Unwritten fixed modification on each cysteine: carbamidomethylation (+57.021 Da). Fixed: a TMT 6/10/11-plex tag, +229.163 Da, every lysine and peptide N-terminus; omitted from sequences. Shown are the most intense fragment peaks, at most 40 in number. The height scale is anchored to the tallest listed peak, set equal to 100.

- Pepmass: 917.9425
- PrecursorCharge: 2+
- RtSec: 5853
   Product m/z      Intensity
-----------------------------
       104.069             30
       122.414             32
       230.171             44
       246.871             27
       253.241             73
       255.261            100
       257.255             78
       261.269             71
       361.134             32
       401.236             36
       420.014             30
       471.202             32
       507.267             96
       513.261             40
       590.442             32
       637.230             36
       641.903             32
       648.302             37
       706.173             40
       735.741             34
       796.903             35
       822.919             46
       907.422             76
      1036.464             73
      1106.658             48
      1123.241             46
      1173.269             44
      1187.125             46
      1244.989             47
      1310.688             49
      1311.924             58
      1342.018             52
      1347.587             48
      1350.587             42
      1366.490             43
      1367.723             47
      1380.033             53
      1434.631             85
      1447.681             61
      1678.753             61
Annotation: 507.27 y4, 907.42 y8, 1036.46 y9 +E, 1434.63 y13, 401.24 b2 +GN, 230.17 intact tag
Putative peptide: GNPVSDEGEVDQGFR - 90%
Mods: only the fixed ones | Molecular formula: C74[13C]4H120N21[15N]O29 | Error: +0.5 ppm | Matched intensity: 21% | Bond coverage: 4 of 14 | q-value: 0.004 | Order taken from the database: G1-N2, P3-D6, G8-D11, Q12-R15

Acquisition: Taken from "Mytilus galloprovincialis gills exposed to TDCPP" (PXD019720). The sample derives from Mytilus galloprovincialis. Experimental condition: run type: fraction series; material: gills; mixed conditions: control, solvent control (acetone) and TDCPP 10 µg/L at 7 and 28 days; extract: high pH reversed-phase peptide fraction; fraction: fraction 1. The peptides result from digestion with trypsin. The instrument was LTQ Orbitrap Elite.